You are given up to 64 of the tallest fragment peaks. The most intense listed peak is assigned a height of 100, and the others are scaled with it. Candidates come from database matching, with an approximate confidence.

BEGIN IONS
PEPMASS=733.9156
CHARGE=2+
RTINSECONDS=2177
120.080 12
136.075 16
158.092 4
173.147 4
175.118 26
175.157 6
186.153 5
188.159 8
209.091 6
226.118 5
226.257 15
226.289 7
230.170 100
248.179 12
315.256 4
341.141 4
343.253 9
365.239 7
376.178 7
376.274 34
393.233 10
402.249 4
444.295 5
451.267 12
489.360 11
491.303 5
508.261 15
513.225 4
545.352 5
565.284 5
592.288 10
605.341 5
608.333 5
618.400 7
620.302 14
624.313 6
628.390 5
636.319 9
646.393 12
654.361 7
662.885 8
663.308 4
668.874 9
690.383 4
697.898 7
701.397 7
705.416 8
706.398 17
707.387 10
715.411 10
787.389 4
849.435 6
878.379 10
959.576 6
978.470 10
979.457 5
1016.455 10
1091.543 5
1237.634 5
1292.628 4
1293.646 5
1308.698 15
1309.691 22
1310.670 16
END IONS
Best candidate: (tmt)-YN(deam)GAVNEIK(tmt)
ID confidence: very high, 99%
Next best: none
Chemical formula: C60[13C]8H109N13[15N]2O20 | Calculated monoisotopic mass: 1465.8182 Da | Error: -1.1 ppm | Explained intensity: 38% | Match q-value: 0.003 | Protein: Sarcolemmal membrane-associated protein (SLMAP, Q14BN4) | Protein positions: 307-315 | Organism: Homo sapiens | Neutral mass: 1465.817 Da | Residues whose order the peaks leave open: V5-N6
Fragment matches: 230.17 [cleaved tag] | 376.27 [y1] | 136.08 [imm(Y)] | 508.26 [b2] | 489.36 [y2] | 715.41 [y4-NH3] | 978.47 [b7] | 393.23 [b1] | 636.32 [b4] | 365.24 [a1] | 618.40 [y3] | 849.44 [b6] | 959.58 [y7] | 565.28 [b3] | 1091.54 [b8]

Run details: Organism of origin: Homo sapiens. Experimental condition: strain: SaOS-2; material: osteosarcoma cells; tmt mix: MST4 overexpression and empty vector control, three replicates each. Digestion was done with trypsin. Precursors were fragmented using HCD; instrument: Orbitrap Fusion.